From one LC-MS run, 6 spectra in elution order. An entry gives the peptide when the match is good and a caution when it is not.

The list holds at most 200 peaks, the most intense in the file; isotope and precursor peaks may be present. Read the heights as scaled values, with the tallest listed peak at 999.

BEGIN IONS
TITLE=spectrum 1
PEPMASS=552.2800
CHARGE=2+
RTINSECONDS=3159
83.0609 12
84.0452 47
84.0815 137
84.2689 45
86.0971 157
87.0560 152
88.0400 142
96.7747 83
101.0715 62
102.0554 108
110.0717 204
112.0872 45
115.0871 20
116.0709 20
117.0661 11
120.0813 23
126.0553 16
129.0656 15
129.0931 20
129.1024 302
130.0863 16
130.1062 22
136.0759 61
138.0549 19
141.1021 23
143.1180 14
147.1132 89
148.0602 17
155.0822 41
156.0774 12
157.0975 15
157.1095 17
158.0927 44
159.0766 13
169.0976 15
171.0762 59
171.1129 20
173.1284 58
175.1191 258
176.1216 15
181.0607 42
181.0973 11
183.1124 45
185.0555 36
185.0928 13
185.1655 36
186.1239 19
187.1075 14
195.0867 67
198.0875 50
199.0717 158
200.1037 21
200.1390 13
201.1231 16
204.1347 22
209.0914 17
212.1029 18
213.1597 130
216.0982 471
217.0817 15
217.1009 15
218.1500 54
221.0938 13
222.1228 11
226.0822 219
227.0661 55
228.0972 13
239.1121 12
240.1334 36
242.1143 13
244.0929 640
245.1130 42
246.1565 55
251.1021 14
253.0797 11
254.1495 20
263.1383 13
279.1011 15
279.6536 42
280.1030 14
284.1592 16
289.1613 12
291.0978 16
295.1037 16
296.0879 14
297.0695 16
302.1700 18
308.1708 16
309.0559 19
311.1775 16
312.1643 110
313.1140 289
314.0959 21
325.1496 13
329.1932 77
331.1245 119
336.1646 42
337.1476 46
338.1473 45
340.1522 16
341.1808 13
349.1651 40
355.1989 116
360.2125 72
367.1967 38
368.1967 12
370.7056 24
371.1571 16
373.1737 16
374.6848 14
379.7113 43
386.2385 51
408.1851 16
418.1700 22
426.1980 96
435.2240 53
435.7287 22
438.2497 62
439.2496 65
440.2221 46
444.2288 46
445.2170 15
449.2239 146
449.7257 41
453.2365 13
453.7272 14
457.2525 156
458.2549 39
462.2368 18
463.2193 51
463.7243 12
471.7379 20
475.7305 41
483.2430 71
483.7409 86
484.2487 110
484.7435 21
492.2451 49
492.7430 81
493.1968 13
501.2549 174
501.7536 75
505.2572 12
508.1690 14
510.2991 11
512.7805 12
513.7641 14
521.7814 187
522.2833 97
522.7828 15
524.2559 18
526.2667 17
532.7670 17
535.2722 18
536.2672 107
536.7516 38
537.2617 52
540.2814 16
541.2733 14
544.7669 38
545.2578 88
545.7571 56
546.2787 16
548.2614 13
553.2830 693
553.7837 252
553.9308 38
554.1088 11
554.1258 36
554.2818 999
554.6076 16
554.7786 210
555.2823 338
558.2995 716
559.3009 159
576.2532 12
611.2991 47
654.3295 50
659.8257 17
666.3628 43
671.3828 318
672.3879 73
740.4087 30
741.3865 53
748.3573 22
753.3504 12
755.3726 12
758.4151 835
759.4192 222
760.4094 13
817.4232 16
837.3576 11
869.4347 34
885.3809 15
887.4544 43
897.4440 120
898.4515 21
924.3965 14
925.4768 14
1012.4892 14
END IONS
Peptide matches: no reliable match

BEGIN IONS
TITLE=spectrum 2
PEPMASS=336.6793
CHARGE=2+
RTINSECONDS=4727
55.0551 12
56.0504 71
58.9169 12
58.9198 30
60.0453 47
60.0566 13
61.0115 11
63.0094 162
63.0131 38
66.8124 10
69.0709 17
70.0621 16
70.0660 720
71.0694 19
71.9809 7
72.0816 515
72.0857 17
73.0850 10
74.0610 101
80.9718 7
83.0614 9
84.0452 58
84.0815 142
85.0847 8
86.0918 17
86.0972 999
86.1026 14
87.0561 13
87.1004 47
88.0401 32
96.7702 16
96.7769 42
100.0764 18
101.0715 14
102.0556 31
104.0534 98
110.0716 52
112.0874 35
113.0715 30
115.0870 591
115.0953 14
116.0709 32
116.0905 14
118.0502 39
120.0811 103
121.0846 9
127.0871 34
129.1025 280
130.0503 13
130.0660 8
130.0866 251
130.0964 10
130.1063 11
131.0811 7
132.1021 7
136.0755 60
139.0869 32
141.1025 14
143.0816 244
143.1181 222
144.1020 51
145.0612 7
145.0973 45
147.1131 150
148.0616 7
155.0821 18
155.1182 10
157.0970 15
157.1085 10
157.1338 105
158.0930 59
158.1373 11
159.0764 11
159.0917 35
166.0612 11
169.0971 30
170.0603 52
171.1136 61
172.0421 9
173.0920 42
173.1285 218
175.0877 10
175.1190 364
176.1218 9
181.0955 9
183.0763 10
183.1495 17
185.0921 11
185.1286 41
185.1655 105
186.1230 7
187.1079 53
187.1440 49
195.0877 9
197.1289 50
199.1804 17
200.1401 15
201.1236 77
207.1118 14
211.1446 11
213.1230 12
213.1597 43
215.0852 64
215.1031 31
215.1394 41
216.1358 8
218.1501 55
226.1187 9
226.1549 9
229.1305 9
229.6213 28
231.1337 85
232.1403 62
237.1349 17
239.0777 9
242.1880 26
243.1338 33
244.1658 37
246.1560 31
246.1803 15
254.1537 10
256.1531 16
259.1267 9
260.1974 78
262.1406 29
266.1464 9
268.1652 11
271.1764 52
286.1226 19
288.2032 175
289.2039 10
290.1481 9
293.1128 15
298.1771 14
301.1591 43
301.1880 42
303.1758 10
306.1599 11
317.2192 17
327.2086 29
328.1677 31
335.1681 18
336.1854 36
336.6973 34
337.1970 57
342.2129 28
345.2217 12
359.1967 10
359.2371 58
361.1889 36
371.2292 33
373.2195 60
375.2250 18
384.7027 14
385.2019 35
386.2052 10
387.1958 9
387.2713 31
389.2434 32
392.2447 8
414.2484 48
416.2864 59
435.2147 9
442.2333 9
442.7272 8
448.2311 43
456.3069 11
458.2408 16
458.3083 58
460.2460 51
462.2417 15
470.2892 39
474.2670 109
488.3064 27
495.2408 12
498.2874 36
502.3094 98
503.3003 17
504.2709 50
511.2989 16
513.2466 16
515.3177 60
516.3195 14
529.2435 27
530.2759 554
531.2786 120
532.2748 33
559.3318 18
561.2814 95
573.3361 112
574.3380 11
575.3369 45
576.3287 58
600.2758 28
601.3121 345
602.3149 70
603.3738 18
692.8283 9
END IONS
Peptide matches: no confident match

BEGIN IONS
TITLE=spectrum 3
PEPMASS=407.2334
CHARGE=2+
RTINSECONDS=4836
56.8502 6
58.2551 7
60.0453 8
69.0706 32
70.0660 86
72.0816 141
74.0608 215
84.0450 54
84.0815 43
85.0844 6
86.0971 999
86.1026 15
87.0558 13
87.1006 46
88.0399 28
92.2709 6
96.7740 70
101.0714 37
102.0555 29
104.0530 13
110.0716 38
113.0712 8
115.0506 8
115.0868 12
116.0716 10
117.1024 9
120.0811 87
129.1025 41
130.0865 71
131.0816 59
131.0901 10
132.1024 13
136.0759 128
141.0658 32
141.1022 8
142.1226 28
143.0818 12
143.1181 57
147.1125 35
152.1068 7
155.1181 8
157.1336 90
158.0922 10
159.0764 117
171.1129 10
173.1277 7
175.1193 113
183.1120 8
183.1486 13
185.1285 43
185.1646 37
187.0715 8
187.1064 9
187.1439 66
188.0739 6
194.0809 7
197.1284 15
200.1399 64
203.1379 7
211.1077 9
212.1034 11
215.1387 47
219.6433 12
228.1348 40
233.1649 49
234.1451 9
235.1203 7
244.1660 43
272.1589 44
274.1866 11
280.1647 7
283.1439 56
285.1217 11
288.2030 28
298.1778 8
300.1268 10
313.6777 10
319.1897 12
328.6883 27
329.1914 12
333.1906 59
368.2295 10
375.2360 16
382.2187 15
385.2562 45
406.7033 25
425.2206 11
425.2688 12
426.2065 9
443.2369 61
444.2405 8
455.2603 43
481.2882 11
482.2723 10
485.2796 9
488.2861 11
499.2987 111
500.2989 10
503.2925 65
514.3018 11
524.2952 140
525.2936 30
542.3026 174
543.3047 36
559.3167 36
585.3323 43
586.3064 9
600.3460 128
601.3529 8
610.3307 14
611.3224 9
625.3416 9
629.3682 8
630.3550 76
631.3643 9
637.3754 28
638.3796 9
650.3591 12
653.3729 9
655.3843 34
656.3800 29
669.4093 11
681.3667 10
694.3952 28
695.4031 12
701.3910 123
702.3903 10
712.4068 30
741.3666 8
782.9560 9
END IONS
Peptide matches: no peptide assigned

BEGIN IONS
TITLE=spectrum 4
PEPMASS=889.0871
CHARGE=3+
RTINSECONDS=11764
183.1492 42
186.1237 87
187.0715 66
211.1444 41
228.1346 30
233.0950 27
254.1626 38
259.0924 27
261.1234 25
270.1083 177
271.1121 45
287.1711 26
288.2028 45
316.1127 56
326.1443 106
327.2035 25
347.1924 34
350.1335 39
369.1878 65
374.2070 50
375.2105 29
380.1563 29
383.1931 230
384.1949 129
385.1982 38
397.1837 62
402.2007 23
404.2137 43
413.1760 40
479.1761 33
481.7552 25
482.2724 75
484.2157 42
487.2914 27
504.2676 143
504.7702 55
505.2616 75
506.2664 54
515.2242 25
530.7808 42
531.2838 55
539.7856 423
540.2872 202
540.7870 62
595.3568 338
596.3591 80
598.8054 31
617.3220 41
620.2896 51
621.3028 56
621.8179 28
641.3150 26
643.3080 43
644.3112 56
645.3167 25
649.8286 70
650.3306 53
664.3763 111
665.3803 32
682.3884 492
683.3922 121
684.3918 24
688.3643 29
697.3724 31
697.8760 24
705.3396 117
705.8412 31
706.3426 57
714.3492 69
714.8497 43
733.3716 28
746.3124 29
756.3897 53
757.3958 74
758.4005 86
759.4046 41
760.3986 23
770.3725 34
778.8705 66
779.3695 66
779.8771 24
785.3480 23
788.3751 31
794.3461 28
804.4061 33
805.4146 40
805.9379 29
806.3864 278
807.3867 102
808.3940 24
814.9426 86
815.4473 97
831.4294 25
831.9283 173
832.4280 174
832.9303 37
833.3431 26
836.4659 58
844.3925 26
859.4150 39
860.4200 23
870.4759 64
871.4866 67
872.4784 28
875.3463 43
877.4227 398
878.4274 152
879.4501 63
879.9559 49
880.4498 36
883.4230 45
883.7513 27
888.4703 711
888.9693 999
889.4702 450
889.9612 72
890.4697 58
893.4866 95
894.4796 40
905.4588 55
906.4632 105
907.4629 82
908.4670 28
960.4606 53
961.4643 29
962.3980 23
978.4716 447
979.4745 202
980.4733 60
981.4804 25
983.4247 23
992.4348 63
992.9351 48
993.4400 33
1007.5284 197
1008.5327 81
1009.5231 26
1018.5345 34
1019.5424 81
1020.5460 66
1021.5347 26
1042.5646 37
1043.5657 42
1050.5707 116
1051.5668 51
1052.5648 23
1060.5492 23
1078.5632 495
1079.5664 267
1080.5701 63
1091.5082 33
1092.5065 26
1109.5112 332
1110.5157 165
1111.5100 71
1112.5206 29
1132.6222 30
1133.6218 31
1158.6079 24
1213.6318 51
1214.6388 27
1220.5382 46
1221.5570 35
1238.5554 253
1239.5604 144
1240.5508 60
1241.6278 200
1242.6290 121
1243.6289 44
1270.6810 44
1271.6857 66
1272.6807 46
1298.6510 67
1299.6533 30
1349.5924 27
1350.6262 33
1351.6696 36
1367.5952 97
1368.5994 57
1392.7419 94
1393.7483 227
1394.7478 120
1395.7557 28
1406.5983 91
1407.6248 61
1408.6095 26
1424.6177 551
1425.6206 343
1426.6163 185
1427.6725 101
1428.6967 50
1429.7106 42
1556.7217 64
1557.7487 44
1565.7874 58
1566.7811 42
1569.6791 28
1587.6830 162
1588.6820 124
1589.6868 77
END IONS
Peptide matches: no reliable match

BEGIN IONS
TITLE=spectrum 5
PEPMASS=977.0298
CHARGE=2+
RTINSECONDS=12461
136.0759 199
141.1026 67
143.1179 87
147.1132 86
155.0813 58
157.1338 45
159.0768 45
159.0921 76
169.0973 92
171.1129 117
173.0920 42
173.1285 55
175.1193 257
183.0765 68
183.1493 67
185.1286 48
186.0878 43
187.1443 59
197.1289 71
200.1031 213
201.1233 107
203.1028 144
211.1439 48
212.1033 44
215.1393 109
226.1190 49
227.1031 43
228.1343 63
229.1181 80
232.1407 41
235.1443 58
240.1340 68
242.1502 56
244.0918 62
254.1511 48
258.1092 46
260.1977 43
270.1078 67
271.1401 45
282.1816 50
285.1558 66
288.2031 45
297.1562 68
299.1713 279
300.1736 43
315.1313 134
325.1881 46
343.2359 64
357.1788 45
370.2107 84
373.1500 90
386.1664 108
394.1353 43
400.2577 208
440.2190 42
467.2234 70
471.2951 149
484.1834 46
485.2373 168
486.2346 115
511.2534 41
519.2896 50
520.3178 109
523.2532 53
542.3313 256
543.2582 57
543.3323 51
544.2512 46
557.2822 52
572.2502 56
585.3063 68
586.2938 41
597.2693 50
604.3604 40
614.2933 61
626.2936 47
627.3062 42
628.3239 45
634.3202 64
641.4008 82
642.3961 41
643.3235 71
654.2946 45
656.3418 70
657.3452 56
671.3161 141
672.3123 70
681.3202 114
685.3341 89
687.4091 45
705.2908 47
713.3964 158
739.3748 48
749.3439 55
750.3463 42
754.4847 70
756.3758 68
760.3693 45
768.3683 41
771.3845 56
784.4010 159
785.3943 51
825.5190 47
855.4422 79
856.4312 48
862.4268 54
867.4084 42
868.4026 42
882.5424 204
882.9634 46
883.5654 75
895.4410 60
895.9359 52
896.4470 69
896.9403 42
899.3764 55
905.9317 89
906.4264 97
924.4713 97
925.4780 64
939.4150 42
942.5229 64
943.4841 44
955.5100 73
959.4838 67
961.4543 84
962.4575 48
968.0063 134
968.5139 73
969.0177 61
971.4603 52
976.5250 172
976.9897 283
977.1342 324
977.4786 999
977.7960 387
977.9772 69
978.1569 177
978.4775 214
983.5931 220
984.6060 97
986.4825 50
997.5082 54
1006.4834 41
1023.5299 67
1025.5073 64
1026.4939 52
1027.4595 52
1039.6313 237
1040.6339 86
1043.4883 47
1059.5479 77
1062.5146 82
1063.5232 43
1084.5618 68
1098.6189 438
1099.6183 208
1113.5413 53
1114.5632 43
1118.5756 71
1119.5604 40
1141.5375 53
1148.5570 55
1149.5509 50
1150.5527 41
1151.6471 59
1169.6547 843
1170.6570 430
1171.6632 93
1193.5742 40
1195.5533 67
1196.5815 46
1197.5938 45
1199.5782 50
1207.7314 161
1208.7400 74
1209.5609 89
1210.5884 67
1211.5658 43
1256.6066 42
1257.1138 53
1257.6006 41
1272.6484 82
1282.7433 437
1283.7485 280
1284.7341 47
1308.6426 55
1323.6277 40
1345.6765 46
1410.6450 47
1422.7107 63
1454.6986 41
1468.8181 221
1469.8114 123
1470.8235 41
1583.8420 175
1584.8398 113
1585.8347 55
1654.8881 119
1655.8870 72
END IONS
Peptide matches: unidentified

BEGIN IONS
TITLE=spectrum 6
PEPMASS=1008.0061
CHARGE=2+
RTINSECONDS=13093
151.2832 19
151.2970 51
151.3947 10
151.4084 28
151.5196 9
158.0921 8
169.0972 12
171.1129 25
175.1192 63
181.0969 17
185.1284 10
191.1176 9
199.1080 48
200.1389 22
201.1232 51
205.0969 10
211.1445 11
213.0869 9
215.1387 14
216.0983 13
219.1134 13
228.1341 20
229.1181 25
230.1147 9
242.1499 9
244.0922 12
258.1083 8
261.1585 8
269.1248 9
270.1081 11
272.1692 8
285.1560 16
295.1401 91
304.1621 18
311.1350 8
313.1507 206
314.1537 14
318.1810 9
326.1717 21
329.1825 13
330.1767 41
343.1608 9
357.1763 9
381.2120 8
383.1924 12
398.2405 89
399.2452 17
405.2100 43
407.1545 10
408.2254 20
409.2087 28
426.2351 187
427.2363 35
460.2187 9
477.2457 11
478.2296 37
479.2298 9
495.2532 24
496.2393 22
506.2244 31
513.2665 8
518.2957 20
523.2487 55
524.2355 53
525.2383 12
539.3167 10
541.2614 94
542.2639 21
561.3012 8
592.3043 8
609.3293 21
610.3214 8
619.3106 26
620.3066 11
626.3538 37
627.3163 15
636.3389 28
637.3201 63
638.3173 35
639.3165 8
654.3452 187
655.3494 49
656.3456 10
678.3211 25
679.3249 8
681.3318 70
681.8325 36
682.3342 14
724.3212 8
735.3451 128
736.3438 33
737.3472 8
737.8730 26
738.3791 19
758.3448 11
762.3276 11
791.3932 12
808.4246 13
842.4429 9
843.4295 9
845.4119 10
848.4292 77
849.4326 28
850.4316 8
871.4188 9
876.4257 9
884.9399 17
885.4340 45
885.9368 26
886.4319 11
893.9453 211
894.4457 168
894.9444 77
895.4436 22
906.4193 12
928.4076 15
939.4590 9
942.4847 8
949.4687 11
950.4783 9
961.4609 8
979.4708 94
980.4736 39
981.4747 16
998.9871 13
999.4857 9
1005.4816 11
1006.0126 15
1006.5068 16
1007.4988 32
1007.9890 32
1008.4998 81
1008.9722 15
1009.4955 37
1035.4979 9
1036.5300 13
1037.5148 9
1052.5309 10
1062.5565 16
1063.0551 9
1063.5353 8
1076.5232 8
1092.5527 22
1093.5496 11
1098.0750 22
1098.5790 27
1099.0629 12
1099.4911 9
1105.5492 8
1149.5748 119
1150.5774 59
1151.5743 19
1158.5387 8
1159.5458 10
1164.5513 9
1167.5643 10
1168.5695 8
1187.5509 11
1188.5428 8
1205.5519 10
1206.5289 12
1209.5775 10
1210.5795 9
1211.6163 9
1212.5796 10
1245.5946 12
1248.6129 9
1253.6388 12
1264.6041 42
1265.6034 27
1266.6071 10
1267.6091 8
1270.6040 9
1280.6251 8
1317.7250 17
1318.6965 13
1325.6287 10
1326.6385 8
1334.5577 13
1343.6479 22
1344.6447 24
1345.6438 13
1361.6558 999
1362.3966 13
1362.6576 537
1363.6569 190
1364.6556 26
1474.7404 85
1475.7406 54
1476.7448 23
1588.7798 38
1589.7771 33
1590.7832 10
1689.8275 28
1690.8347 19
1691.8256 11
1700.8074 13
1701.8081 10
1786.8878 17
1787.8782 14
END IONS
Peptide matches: {"DLPTNLPEGLMLGC(cam)VTER": "confident, 98%"}
Mods: carbamidomethylation on C14 | Share of listed intensity explained: 66%
Identified fragments:
* 1361.6558 = y12+
* 1362.6576 = y12+ iso1
* 893.9453 = y16++
* 313.1507 = int PTN
* 1363.6569 = y12+ iso2
* 654.3452 = b6+
* 426.2351 = int LPTN
* 894.4457 = y16++ iso1
* 541.2614 = b5+
* 295.1401 = int PTN-H2O
* 1474.7404 = y13+
* 894.9444 = y16++ iso2
* 681.3318 = y12++
* 637.3201 = b6-NH3+
* 175.1192 = y1+
* 523.2487 = b5-H2O+
* 1475.7406 = y13+ iso1
* 524.2355 = b5-NH3+
* 201.1232 = a2+
* 655.3494 = b6+ iso1
* 199.1080 = int PT
* 885.4340 = y16-NH3++
* 405.2100 = y3+
* 1264.6041 = y11+
* 1588.7798 = y14+
* 626.3538 = a6+
* 681.8325 = y12++ iso1
* 427.2363 = int LPTN iso1
* 1589.7771 = y14+ iso1
* 409.2087 = b4-H2O+
* 1689.8275 = y15+
* 636.3389 = b6-H2O+
* 1265.6034 = y11+ iso1
* 737.8730 = y13++
* 1364.6556 = y12+ iso3
* 885.9368 = y16-NH3++ iso1
* 229.1181 = b2+
* 171.1129 = int GL
* 1344.6447 = y12-H2O+ iso1
* 1476.7448 = y13+ iso2
* 895.4436 = y16++ iso3
* 1343.6479 = y12-H2O+
* 200.1389 = int NL-CO
* 326.1717 = b3+
* 542.2639 = b5+ iso1
* 228.1341 = int NL
* 738.3791 = y13++ iso1
* 1690.8347 = y15+ iso1
* 304.1621 = y2+
* 884.9399 = y16-H2O++
* 1786.8878 = y16+
* 181.0969 = int PT-H2O
* 1787.8782 = y16+ iso1
* 682.3342 = y12++ iso2
* 314.1537 = int PTN iso1
* 1345.6438 = y12-H2O+ iso2
* 329.1825 = int TNL
* 998.9871 = p-H2O++
* 216.0983 = int TN
* 525.2383 = b5-NH3+ iso1
* 1691.8256 = y15+ iso2
* 886.4319 = y16-NH3++ iso2
* 211.1445 = int LP
* 1590.7832 = y14+ iso2
* 1266.6071 = y11+ iso2
* 845.4119 = y15++
* 999.4857 = p-H2O++ iso1
* 1164.5513 = b11-NH3+
* 1267.6091 = y11+ iso3
* 513.2665 = a5+
* 158.0921 = y1-NH3+

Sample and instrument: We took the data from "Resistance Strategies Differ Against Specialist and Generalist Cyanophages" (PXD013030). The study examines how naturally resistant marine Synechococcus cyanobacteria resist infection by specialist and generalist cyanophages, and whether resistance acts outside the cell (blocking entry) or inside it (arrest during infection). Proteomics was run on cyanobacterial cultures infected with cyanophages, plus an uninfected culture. Sample details: organism: Synechococcus; treatment: cyanophage infection. Digestion: trypsin. Instrument = Q Exactive; fragmentation = HCD.